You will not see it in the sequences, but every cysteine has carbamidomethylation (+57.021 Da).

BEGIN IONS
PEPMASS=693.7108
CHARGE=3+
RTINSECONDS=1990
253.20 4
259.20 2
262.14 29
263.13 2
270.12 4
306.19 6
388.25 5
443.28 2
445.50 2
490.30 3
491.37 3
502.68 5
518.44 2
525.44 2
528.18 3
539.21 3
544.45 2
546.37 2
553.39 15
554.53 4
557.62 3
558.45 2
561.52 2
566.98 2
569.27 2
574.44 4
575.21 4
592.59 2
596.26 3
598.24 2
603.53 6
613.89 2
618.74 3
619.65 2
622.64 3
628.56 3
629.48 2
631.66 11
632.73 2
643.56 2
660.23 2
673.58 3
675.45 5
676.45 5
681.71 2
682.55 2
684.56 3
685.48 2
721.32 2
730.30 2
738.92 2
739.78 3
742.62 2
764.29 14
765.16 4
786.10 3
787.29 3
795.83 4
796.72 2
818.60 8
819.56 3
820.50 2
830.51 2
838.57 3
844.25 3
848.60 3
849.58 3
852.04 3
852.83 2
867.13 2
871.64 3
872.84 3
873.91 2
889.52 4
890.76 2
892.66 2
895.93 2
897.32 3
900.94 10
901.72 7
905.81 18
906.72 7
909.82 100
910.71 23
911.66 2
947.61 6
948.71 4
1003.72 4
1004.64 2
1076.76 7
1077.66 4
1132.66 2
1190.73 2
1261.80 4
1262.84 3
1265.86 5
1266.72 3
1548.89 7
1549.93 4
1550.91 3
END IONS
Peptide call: LRPGEPPTVENAKSLLDSR
Estimated probability: 0.99
Molecular formula: C89H151N27O30 | Calculated mass: 2078.1120 Da | Precursor mass error: -0.7 ppm | Bond coverage: 11 of 18 | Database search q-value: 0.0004 | From protein: DNA-directed RNA polymerase subunit beta (rpoB, P37870) | Neutral mass: 2078.111 Da
Interpreted peaks: y2 = 262.14, y4 = 490.30, b5 = 553.39, b5 13C = 554.53, y5 = 603.53, b12^2 = 631.66, y14^2 = 764.29, y7 = 818.60, y7 13C = 819.56, b8-H2O = 830.51, b8 = 848.60, b16^2 = 852.04, y8-H2O = 871.64, y8 = 889.52, b17-H2O^2 or b17-NH3^2 = 900.94, y17^2 = 905.81, b17^2 = 909.82, b9 = 947.61, b9 13C = 948.71, y9 = 1003.72, y9 13C = 1004.64, b10 = 1076.76, b10 13C = 1077.66, y10 = 1132.66, b11 = 1190.73, b12 = 1261.80, b12 13C = 1262.84

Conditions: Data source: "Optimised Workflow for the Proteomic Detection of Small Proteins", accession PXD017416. The sample was obtained from Bacillus subtilis subsp. subtilis str. 168. Digest: trypsin. Acquired with CID fragmentation. Fragments were measured at unit resolution, so match them within 0.5 m/z.